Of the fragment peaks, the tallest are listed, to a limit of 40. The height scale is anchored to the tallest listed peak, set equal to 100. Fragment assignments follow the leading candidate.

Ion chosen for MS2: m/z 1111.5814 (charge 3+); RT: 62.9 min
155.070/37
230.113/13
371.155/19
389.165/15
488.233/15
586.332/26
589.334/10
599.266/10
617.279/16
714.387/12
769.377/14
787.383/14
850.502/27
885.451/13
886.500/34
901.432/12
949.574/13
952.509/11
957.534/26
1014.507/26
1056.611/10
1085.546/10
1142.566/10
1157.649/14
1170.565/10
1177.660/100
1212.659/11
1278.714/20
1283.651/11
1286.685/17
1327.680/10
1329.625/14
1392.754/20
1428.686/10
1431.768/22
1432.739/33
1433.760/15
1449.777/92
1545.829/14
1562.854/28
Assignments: y7 850.502, y8 949.574, y10 1177.660, y10 2+ 589.334, y11 1278.714, y12 1392.754, y13 1449.777, y14 1562.854, b4 389.165, b5 488.233, b6 617.279, b8 787.383, b9 901.432, b10 1014.507, b11 1085.546, b13 1329.625, b14 1428.686, y13-H2O 1431.768, y13-NH3 1432.739, y14-NH3 1545.829, b4-H2O 371.155, b6-H2O 599.266, b8-H2O 769.377, int(TQ) 230.113
Potential peptides:
- SATEVEGLNIAEDVTQLIGNTPMVYLNTIVK (confident)
Modified residues: none
Chemical formula: C146H242N36O50S
Calculated mass: 3331.7221 Da
Error: +0.1 ppm
Explained intensity: 68%
Bonds covered: 16 of 30
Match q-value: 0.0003
Precursor neutral mass: 3331.722 Da

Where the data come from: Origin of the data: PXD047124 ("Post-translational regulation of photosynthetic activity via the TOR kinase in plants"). Derived from Nicotiana benthamiana. Sample conditions: material: leaf; treatment: vehicle (DMSO). The sample was digested using trypsin. The peptide ions were fragmented by HCD; the mass spectrometer was Q Exactive.